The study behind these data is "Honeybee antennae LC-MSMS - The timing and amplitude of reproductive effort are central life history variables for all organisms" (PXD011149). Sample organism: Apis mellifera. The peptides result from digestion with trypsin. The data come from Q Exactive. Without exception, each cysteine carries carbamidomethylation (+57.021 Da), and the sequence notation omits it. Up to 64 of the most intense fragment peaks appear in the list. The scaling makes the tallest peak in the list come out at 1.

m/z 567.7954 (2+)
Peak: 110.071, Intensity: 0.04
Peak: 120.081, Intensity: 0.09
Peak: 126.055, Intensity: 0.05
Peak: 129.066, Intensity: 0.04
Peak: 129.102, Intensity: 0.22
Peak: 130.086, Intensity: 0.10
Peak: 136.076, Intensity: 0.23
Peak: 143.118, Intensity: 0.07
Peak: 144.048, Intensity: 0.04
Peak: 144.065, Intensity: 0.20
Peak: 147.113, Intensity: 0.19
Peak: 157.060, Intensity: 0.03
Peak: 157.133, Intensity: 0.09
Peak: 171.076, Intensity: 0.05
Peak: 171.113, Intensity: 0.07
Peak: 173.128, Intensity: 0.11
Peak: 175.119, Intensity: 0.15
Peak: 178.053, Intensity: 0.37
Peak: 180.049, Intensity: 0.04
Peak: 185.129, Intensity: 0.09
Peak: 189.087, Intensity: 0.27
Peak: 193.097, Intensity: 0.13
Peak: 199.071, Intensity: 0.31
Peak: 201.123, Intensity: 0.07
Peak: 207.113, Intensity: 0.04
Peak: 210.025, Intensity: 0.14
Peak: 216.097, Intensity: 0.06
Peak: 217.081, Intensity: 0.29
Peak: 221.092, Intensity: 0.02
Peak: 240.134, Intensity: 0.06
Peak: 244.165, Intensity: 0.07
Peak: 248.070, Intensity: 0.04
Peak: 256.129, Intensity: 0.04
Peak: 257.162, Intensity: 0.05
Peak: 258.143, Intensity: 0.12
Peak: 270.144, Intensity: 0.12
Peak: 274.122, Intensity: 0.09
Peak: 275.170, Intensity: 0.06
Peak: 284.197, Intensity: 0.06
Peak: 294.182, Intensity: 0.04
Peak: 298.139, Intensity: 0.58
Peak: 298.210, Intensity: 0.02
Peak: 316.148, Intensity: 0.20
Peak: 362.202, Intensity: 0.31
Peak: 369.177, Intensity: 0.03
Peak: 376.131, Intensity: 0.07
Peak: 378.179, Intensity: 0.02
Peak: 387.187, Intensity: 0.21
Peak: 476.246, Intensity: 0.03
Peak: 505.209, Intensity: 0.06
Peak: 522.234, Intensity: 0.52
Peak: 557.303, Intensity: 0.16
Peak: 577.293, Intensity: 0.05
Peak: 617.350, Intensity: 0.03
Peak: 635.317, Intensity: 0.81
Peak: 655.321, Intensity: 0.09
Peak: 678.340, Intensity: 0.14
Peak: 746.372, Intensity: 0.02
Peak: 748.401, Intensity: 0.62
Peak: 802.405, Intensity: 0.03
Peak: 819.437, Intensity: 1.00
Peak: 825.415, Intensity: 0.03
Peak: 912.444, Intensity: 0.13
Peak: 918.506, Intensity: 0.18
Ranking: {"DTVAILCSQK": "99%"}
Mods: only the fixed ones
Monoisotopic mass: 1133.5751 Da
Precursor mass error: +1.0 ppm
Explained intensity: 72%
Backbone bonds with an ion: 8 of 9
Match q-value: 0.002
Explained peaks: y1 147.113; y2 275.170; y3 362.202; y4 522.234; y5 635.317; y6 748.401; y7 819.437; y8 918.506; b2 217.081; b3 316.148; b4 387.187; y1-H2O 129.102; y1-NH3 130.086; y2-H2O 257.162; y2-NH3 258.143; y4-NH3 505.209; y7-NH3 802.405; b2-H2O 199.071; b3-H2O 298.139; b4-H2O 369.177; a2 189.087; int(VA-CO) 143.118; int(AI-CO) 157.133; int(VA) 171.113; int(TV-CO) 173.128; int(AI) 185.129; int(TV) 201.123; int(SQ) 216.097; int(CS) 248.070; int(LC) 274.122; int(VAI) 284.197; int(AIL) 298.210; int(CSQ) 376.131